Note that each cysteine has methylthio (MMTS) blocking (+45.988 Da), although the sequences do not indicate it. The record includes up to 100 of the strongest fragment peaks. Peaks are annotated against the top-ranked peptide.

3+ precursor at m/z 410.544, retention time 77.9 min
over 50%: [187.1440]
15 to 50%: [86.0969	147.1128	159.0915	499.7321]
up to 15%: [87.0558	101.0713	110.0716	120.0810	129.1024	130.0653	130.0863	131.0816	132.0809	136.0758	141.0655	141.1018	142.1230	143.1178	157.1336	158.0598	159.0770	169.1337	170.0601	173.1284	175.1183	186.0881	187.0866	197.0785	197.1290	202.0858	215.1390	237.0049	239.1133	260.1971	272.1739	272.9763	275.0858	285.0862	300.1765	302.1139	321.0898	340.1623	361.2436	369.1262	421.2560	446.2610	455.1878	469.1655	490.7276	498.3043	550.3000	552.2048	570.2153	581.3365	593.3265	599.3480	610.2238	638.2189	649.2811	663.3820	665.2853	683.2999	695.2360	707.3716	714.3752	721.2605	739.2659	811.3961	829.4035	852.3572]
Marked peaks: 86.0969 imm L/I, 110.0716 imm H, 129.1024 y1-H2O, 130.0863 y1-NH3, 147.1128 y1, 159.0915 imm W, 187.1440 a2, 197.1290 b2-H2O, 215.1390 b2, 239.1133 int(TH), 260.1971 y2, 300.1765 y5^2, 302.1139 int(WD), 340.1623 int(THT), 361.2436 y3, 455.1878 int(DTHT), 469.1655 int(DDTH), 498.3043 y4, 499.7321 y8-NH3^2, 581.3365 y5-H2O, 599.3480 y5, 714.3752 y6, 811.3961 y7-H2O, 829.4035 y7
What it could be:
* TLWDDTHTIK - secure, 99%
Mods: none; Molecular formula: C55H84N14O18; Theoretical neutral mass: 1228.6088 Da; Share of listed intensity explained: 63%; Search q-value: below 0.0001; Protein's organism: Saccharomyces cerevisiae; Observed mass: 1228.610 Da; Residues whose order the peaks leave open: T1-L2

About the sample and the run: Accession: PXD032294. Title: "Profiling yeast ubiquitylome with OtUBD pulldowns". The sample under study is from Saccharomyces cerevisiae. Sample details: material: whole cell lysate, affinity pulldown eluate; medium: YPD; time: mid-exponential phase. Proteins were cut into peptides with trypsin. The peptides were measured on Q Exactive.